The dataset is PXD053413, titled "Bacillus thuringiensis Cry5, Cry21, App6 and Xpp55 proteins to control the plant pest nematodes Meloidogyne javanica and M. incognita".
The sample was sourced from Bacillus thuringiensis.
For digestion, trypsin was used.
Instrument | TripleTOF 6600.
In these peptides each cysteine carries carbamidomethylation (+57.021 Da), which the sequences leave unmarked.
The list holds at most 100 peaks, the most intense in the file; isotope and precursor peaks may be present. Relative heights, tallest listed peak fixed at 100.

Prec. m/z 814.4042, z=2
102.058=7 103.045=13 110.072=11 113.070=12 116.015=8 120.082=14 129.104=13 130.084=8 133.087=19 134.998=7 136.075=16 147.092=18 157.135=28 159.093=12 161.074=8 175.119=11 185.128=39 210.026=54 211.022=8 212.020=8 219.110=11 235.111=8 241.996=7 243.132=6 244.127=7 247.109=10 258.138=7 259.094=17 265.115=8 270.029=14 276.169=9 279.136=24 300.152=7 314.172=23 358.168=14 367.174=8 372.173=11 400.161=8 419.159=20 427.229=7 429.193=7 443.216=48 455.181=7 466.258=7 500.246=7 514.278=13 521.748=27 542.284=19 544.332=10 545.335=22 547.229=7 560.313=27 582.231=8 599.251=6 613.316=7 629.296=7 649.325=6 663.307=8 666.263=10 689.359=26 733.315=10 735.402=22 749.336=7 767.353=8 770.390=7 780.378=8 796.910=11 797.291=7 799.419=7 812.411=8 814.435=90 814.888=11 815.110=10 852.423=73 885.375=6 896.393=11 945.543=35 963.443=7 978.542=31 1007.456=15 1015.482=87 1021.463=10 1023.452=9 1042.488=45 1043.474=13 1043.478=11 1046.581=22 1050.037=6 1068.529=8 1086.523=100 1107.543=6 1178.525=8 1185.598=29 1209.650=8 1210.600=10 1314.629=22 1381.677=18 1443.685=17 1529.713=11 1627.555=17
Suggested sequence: ALEEVAYYEGQVTR (confidence 99%)
Modified residues: none | Calculated mass: 1626.7890 Da | Share of listed intensity explained: 35% | Backbone bonds with an ion: 10 of 13 | Precursor neutral mass: 1626.794 Da
Fragment matches: 136.075 = imm. Y, 157.135 = a2+, 175.119 = y1+, 185.128 = b2+, 276.169 = y2+, 314.172 = b3+, 443.216 = b4+, 542.284 = b5+, 560.313 = y5+, 613.316 = b6+, 689.359 = y6+, 852.423 = y7+, 1015.482 = y8+, 1068.529 = y9-H2O+, 1086.523 = y9+, 1185.598 = y10+, 1314.629 = y11+, 1443.685 = y12+